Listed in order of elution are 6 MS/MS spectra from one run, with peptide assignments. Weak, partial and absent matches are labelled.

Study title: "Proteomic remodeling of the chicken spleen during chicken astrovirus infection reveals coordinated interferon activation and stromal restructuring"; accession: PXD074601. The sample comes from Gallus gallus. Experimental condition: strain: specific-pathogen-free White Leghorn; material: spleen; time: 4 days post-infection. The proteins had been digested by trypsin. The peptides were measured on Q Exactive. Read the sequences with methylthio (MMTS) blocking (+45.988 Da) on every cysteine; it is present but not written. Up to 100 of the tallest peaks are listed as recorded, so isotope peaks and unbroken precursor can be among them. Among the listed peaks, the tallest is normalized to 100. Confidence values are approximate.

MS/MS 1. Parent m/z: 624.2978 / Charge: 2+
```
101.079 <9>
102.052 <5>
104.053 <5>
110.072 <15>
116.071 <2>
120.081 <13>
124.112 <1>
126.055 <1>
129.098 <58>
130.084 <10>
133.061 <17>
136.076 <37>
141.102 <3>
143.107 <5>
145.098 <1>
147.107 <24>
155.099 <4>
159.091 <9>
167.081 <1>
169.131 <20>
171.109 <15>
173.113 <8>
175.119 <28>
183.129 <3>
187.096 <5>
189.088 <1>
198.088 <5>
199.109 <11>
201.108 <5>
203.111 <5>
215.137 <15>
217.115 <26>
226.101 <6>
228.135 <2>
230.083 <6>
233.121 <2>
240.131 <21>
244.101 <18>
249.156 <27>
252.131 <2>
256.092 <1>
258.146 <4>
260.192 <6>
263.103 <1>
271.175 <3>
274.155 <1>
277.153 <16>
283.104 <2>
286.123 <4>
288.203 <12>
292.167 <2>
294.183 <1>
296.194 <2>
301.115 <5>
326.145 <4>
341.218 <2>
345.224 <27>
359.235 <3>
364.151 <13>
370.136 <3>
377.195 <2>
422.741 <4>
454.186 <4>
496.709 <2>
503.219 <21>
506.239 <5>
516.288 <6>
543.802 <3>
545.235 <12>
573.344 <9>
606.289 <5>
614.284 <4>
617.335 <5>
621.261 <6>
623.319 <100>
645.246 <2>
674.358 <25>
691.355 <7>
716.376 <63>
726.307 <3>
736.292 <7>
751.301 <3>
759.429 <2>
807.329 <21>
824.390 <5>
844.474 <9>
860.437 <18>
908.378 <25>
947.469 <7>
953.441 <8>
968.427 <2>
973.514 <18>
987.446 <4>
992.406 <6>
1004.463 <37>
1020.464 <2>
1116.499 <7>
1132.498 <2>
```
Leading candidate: N[Deamidated]QGSWGTGGNIR
Confidence: 50%
Runners-up: NQ[Deamidated]GSWGTGGNIR (prob. 35%); other (prob. 15%)
From protein: Lamin-B2 (LMNB2, P14732) | Location: 533-544
Assigned peaks under the best match: immonium W at 159.091, y1 at 175.119, y2-NH3 at 271.175, b3-H2O at 283.104, y2 at 288.203, b3 at 301.115, b4-H2O at 370.136, y5 at 516.288, y6 at 617.335, y7 at 674.358, y8 at 860.437, y9 at 947.469

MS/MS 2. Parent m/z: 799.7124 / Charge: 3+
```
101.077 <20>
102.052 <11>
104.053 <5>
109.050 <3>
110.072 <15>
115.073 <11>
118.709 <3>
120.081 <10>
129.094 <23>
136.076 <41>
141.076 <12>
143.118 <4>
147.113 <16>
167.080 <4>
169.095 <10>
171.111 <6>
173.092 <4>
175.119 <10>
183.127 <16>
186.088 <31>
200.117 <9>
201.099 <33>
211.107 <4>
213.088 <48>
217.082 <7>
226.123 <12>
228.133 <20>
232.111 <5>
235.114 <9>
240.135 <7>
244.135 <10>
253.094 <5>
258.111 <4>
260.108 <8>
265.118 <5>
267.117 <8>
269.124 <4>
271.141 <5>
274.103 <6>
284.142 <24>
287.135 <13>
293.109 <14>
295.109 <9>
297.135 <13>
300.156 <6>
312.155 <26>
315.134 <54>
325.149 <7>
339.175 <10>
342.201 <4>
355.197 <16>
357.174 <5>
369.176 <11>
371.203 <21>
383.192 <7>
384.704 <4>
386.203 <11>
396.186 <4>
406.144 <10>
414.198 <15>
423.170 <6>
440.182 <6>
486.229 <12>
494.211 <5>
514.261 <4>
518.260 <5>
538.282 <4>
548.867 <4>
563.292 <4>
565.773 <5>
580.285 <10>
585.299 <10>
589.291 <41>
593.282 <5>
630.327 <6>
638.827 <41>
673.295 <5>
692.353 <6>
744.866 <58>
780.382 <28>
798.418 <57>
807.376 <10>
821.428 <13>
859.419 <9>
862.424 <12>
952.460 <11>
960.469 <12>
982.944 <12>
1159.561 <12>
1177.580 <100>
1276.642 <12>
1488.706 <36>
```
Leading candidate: GGAEVQMYAPDVPQMHVVDHSK isolated at M+2
Confidence: 99%
Runners-up: n/a
Intensity explained: 53% | Bonds covered: 13 of 21
Assigned peaks: immonium M at 104.053, immonium H at 110.072, immonium Y at 136.076, y1 at 147.113, b3 at 186.088, internal PD at 213.088, internal VQ at 228.133, internal QM-CO at 232.111, internal DH at 253.094, internal GAE at 258.111, internal QM at 260.108, internal MY-CO at 267.117, internal MY at 295.109, internal AEV at 300.156, internal PDV at 312.155, internal EVQ at 357.174, y3 at 371.203, internal APDV at 383.192, a5 at 386.203, b5-H2O at 396.186, b5 at 414.198, internal QMY at 423.170, y4 at 486.229, y10-H2O^2+ at 580.285, y5 at 585.299, y10^2+ at 589.291, internal PQMHV at 593.282, y11^2+ at 638.827, b7 at 673.295, internal PQMHVV at 692.353, y13^2+ at 744.866, y14^2+ at 780.382, y7 at 821.428, y8 at 952.460, y17-NH3^2+ at 982.944, y10-H2O at 1159.561, y10 at 1177.580, y11 at 1276.642

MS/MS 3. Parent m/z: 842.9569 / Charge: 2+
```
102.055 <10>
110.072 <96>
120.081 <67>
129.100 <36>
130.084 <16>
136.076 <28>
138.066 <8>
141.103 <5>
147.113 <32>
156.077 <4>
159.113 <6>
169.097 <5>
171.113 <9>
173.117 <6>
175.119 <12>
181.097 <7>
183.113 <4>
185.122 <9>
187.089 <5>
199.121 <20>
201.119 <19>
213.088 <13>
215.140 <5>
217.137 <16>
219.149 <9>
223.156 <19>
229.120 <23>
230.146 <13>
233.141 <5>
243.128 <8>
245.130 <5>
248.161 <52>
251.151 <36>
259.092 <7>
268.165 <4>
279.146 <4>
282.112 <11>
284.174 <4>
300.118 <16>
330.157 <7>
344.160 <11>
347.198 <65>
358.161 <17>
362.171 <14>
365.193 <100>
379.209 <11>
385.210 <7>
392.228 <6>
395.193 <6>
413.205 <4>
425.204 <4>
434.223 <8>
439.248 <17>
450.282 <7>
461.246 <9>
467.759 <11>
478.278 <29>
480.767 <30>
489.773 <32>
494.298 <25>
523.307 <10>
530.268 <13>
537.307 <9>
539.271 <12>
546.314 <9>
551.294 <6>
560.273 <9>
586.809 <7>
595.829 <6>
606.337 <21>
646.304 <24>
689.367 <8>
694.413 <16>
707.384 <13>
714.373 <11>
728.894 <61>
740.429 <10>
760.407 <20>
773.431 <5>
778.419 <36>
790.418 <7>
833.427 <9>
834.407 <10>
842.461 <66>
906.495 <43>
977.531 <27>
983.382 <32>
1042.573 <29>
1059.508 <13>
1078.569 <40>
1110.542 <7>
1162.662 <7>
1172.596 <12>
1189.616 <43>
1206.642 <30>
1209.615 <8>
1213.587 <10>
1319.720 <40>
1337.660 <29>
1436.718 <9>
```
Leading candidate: NLHLQTAPDSLFVTK isolated at M+1
Confidence: 99%
Runners-up: n/a
Intensity explained: 56% | Bonds covered: 11 of 14 | From protein: Arylamine N-acetyltransferase, pineal gland isozyme NAT-3 (P13914) | Location: 206-220
Assigned peaks: immonium H at 110.072, immonium F at 120.081, internal AP-CO at 141.103, y1 at 147.113, internal AP at 169.097, internal PD at 213.088, internal LH-CO at 223.156, y2 at 248.161, internal LH at 251.151, internal PDS at 300.118, b3 at 365.193, internal HLQ at 379.209, internal PDSL at 413.205, a4 at 450.282, b4 at 478.278, y4 at 494.298, b10-H2O^2+ at 530.268, b10^2+ at 539.271, internal PDSLF at 560.273, b11-H2O^2+ at 586.809, b5 at 606.337, b6-H2O at 689.367, y6 at 694.413, b6 at 707.384, y13^2+ at 728.894, b7-H2O at 760.407, b7 at 778.419, prec^2+ at 842.461, y8 at 906.495, y9 at 977.531, y10 at 1078.569, b11-H2O at 1172.596, y11-NH3 at 1189.616, y11 at 1206.642, y12 at 1319.720

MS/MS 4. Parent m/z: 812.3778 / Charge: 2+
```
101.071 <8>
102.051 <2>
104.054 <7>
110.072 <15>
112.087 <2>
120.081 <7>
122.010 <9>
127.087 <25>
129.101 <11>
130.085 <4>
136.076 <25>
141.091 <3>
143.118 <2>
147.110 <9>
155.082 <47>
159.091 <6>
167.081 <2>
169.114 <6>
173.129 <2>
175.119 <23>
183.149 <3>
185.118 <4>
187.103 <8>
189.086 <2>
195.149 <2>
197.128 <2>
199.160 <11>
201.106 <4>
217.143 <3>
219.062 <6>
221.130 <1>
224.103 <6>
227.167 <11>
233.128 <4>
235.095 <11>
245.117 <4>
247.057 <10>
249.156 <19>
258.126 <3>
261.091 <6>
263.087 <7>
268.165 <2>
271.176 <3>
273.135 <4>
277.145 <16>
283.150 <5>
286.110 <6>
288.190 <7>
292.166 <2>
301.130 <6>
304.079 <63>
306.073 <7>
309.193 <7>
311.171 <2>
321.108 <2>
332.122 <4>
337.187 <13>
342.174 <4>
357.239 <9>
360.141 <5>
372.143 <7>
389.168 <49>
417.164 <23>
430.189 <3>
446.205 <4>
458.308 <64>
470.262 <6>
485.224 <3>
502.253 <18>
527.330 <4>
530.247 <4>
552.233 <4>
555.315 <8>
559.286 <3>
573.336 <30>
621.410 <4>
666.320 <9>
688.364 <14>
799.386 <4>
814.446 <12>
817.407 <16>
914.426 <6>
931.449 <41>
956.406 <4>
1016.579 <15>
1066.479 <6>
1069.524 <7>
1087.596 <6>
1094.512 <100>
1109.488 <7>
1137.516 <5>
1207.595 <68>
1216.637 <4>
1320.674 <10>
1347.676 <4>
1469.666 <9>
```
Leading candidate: GPCIIYNEDN[Deamidated]GIIR
Confidence: 99%
Runners-up: n/a
Intensity explained: 62% | Bonds covered: 10 of 13
Assigned peaks: immonium R-NH3 at 112.087, a2 at 127.087, immonium Y at 136.076, b2 at 155.082, y1 at 175.119, internal PC-CO at 219.062, internal CI-CO at 235.095, internal PC at 247.057, internal CI at 263.087, y2-NH3 at 271.176, b3 at 304.079, internal PCI at 360.141, a4 at 389.168, b4 at 417.164, y4 at 458.308, a5 at 502.253, b5 at 530.247, y5 at 573.336, y6 at 688.364, y7 at 817.407, y8-NH3 at 914.426, y8 at 931.449, y9 at 1094.512, y10 at 1207.595, y11 at 1320.674, y12 at 1469.666

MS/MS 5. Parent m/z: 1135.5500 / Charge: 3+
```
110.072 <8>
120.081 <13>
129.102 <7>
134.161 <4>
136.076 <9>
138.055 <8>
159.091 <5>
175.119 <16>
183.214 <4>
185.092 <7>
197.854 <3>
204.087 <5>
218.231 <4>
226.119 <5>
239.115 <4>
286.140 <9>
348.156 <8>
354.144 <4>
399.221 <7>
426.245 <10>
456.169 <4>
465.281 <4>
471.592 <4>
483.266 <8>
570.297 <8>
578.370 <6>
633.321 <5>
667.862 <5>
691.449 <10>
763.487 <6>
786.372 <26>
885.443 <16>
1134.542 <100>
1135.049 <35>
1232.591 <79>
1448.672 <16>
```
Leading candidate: ILHTLLASGEDALDFTQESEPSYVSESGPPGR isolated at M+2
Confidence: 90%
Runners-up: n/a
Intensity explained: 54% | Bonds covered: 12 of 31
Assigned peaks: immonium H at 110.072, immonium F at 120.081, immonium Y at 136.076, y1 at 175.119, internal PS at 185.092, internal HT at 239.115, internal PSY at 348.156, y4 at 426.245, b4 at 465.281, y5 at 483.266, y6 at 570.297, b5 at 578.370, b13^2+ at 667.862, b6 at 691.449, y8 at 786.372, y9 at 885.443, y12 at 1232.591, y14 at 1448.672

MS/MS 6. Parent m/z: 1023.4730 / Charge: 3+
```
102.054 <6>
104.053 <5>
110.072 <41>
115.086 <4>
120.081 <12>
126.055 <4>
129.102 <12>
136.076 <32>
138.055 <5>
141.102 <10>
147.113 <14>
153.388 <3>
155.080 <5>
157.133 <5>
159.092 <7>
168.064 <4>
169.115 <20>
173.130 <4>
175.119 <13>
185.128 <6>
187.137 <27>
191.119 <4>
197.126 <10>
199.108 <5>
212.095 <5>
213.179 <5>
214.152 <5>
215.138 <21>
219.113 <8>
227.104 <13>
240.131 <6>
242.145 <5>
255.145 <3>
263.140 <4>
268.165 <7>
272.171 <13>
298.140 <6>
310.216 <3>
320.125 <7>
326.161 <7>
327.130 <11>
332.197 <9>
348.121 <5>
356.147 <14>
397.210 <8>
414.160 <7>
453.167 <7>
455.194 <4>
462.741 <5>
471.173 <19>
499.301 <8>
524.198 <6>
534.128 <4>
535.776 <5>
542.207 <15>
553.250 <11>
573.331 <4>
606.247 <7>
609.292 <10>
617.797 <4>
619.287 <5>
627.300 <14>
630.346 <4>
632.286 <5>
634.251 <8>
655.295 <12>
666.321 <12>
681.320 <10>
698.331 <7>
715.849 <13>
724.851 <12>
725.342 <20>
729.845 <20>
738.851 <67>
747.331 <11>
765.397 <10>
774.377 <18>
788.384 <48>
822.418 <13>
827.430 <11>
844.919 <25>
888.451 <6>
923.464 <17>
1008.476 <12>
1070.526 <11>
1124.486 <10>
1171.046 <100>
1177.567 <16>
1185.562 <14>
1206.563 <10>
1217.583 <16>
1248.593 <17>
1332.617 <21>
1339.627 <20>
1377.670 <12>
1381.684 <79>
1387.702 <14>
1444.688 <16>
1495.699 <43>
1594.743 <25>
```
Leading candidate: APEEDLAPGGN[Deamidated]SGYLVYDFFTGHELNPR isolated at M+2
Confidence: 90%
Runners-up: n/a
Intensity explained: 39% | Bonds covered: 15 of 27 | From protein: Delta(14)-sterol reductase LBR (LBR, P23913) | Location: 343-370
Assigned peaks: immonium E at 102.054, immonium H at 110.072, immonium F at 120.081, immonium Y at 136.076, a2 at 141.102, y1 at 175.119, y2-NH3 at 255.145, y2 at 272.171, b3 at 298.140, internal PGGN[Deamidated] at 327.130, internal PEE at 356.147, internal DLAP at 397.210, internal PGGN[Deamidated]S at 414.160, internal PEED at 471.173, y4 at 499.301, b5-H2O at 524.198, y9^2+ at 535.776, b5 at 542.207, a6 at 627.300, b6 at 655.295, y6 at 765.397, y7 at 822.418, y8 at 923.464, y9 at 1070.526, y21^2+ at 1171.046, y22^2+ at 1206.563, y10 at 1217.583, y11 at 1332.617, y12 at 1495.699, y13 at 1594.743